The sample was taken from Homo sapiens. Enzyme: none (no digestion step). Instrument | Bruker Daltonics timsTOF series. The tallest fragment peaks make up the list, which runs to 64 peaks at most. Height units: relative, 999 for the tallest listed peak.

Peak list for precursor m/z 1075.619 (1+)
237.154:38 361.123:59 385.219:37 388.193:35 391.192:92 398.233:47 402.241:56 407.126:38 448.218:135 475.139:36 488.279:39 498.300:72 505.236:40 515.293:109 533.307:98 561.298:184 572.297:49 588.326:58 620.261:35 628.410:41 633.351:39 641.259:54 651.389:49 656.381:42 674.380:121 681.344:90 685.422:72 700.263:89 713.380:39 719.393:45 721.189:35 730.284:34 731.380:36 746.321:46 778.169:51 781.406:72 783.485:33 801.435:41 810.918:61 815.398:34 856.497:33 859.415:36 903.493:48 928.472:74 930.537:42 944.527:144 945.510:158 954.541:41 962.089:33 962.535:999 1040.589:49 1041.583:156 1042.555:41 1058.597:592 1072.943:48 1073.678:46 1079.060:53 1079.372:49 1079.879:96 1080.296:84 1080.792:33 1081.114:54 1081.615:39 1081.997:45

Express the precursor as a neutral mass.
1074.612 Da, obtained as 1 × (m/z − 1.00728).

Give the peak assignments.
391.192	b3
398.233	int(GLIN)
402.241	y3
448.218	b4
498.300	y4-NH3
533.307	a5
561.298	b5
628.410	y5
656.381	b6-H2O
674.380	b6
685.422	y6
944.527	b8
1058.597	precursor-NH3

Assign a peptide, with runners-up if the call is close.
#1 NYIGLINRI (confident)

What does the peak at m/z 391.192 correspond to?
That peak, m/z 391.192, is b3: the first 3 residues (NYI), charge 1+.